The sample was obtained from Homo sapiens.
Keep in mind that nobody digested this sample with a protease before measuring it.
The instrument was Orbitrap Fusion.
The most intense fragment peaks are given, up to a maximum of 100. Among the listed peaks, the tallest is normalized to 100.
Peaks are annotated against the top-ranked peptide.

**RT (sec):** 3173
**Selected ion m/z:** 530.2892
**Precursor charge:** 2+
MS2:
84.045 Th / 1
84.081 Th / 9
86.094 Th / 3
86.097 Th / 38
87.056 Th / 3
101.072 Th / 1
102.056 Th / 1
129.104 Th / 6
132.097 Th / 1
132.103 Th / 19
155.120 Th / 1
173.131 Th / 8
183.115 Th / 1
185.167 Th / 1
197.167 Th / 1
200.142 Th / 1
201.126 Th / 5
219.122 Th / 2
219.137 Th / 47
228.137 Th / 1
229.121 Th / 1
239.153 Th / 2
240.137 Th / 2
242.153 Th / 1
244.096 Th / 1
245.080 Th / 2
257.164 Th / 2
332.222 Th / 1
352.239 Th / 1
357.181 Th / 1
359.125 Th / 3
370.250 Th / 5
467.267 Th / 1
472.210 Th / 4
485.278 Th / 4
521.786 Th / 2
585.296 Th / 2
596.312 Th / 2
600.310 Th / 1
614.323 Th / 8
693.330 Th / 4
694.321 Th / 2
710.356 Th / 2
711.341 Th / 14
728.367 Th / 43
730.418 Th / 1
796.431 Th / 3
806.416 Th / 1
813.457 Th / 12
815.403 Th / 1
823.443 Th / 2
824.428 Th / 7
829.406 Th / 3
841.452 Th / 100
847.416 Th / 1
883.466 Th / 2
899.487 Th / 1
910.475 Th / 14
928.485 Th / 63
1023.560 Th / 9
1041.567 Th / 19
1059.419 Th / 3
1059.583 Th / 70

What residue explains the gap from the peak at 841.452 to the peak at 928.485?
The spacing of 87.033 matches serine (S), whose residue mass is 87.032.

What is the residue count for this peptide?
9 amino acid residues.

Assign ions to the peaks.
- y1, 132.103
- y2, 219.137
- y3, 332.222
- b2, 257.164
- b3, 370.250
- b4, 485.278
- b5, 614.323
- b6, 728.367
- b7, 841.452
- b8, 928.485
- y2-H2O, 201.126
- b2-H2O, 239.153
- b2-NH3, 240.137
- b3-H2O, 352.239
- b4-H2O, 467.267
- b5-H2O, 596.312
- b6-H2O, 710.356
- b6-NH3, 711.341
- b7-H2O, 823.443
- b7-NH3, 824.428
- b8-H2O, 910.475
- a7, 813.457
- prec-NH3++, 521.786
- prec, 1059.583
- NI-CO internal, 200.142
- NI internal, 228.137
- LD internal, 229.121
- QL internal, 242.153
- EN internal, 244.096
- DE internal, 245.080
- QLD internal, 357.181
- DEN internal, 359.125
- LDEN internal, 472.210
- Imm-E-H2O, 84.045
- Imm-K-NH3, 84.081
- Imm-L/I, 86.097
- Imm-N, 87.056
- Imm-Q, 101.072
- Imm-E, 102.056

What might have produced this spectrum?
KQLDENISL
Assignment confidence: 99%